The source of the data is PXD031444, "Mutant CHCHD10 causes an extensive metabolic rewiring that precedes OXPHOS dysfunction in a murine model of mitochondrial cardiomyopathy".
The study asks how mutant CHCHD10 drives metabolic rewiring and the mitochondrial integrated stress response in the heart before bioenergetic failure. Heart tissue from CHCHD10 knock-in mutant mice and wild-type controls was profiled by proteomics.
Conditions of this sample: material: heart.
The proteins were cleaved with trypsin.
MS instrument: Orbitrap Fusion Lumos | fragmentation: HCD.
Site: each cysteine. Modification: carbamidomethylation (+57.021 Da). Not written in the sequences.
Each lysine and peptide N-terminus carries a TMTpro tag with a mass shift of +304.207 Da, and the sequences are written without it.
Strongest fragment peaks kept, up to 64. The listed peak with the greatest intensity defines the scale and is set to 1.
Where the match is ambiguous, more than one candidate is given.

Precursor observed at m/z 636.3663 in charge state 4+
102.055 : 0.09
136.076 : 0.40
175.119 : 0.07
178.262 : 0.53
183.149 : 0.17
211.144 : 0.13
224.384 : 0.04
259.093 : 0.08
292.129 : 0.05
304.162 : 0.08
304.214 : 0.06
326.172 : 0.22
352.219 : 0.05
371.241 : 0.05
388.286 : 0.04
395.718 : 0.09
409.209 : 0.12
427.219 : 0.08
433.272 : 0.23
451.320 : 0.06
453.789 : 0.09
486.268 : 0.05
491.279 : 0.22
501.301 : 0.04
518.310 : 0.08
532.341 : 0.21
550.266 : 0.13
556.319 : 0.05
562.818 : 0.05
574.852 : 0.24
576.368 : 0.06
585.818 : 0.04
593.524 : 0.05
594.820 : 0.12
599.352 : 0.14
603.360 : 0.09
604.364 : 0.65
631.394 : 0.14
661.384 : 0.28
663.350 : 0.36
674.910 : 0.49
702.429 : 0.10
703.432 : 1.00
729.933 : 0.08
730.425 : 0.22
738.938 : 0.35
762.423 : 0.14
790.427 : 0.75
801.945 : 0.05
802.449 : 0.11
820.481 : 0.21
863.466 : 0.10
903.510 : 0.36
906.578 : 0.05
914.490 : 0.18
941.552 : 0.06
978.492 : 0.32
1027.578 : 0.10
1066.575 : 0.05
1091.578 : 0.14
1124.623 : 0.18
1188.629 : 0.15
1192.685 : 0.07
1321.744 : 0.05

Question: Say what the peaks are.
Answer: y1 +R at 175.119; y2(2+) +K at 304.214; y5 +LGE at 906.578; y5(2+) at 453.789; y6(2+) +E at 518.310; y7(2+) +L at 574.852; y8(2+) +L at 631.394; y9(2+) +S at 674.910; y10(2+) +Q at 738.938; b1 +Q at 433.272; b2 +V at 532.341; b3 +E at 661.384; b4 +E at 790.427; b5 +L at 903.510; b6 +Y at 1066.575; y10-H2O(2+) at 729.933; y10-NH3(2+) at 730.425; Imm-E at 102.055; Imm-Y at 136.076

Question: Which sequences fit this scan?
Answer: QVEELYQSLLELGEKR (near certain, 99%)